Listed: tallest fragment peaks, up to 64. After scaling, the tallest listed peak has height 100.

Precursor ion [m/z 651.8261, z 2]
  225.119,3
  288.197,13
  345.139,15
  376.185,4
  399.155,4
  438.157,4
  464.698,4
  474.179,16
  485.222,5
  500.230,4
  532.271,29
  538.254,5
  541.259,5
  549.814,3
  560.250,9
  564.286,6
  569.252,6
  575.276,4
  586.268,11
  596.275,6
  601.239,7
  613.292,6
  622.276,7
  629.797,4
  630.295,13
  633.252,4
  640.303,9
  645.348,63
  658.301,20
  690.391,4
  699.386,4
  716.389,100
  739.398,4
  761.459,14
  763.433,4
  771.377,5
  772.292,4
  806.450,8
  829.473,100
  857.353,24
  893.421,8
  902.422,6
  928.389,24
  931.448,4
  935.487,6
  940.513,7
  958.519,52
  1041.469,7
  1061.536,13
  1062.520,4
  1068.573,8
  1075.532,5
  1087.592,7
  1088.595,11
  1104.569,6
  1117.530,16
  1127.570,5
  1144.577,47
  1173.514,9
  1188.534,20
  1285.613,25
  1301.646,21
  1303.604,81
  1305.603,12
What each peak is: 288.197 -> y2; 345.139 -> b4; 474.179 -> b5; 532.271 -> y4; 564.286 -> y10-NH3++; 569.252 -> b6-H2O; 645.348 -> y5; 658.301 -> b7; 716.389 -> y6; 771.377 -> b8; 829.473 -> y7; 940.513 -> y8-H2O; 958.519 -> y8; 1144.577 -> y10
Plausible peptides: {"SAGEELAIEDLR": 0.99}
Formula: C54H91N15O22; Cleavages seen: 7 of 11; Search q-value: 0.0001; Species: Periconia digitata; Measured neutral mass: 1301.638 Da; Specificity: one end was not made by the enzyme

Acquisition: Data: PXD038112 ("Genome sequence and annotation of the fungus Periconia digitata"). Origin (species): Periconia digitata. Conditions of this sample: strain: Y3 (CNCM I-4278); material: mycelium. Peptides were generated by digestion with trypsin. Analysis was carried out on timsTOF Pro.